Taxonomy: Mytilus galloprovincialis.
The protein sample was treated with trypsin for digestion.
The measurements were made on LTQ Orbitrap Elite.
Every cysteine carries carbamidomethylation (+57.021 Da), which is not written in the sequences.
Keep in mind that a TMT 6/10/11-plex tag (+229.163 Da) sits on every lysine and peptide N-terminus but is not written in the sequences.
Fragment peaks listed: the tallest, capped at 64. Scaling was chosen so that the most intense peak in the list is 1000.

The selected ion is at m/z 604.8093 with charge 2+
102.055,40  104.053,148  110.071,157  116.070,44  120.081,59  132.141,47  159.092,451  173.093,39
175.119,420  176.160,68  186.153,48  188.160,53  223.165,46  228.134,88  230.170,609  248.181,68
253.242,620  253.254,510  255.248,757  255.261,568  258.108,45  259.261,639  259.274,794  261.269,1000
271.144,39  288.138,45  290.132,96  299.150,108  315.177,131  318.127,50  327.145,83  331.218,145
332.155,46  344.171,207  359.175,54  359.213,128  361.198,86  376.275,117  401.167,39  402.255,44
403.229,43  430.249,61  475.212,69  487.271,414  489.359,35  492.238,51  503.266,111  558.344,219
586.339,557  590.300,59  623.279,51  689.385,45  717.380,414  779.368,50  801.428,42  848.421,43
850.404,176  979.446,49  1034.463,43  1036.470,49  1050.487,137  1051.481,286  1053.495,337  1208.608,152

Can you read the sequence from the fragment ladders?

The neutral mass of the precursor (m/z 604.8093, 2+) is 1207.604 Da.

We read the y series from the C-terminus, starting from water plus a proton (19.018):
y1 175.119: +156.101 = R
y2 361.198: +186.079 = W
y3 492.238: +131.040 = M
y4 623.279: +131.041 = M
y? 779.368: +156.089 = maybe R, or G + V; order not shown
y? 850.404: +71.036 = A
MH+ - last y ion: 358.21 = E with the terminal +229.16

The b ions, taken from the N-terminus, build up from a proton (1.007):
b1 359.213: +358.206 = E with the terminal +229.16
b2 430.249: +71.036 = A
b3 487.271: +57.022 = G
b4 586.339: +99.068 = V
b5 717.380: +131.041 = M
b6 848.421: +131.041 = M
Between the last b ion and the whole peptide (MH+ - H2O): 342.18 = maybe R + W; order not shown

Record: peptide EAGVMMWR, matched; mass 1207.604 Da, calculated.

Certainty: 0.99
What each peak is: y1 at 175.119, y2 at 361.198, y3 at 492.238, y4 at 623.279, y6 at 779.368, y7 at 850.404, b1 at 359.213, b2 at 430.249, b3 at 487.271, b4 at 586.339, b5 at 717.380, b6 at 848.421, y2-NH3 at 344.171, y3-NH3 at 475.212, a1 at 331.218, a2 at 402.255, a4 at 558.344, a5 at 689.385, parent at 1208.608, internal-AGV at 228.134, internal-GVM at 288.138, internal-AGVM at 359.175, imm E at 102.055, imm M at 104.053, imm W at 159.092, cleaved tag at 230.170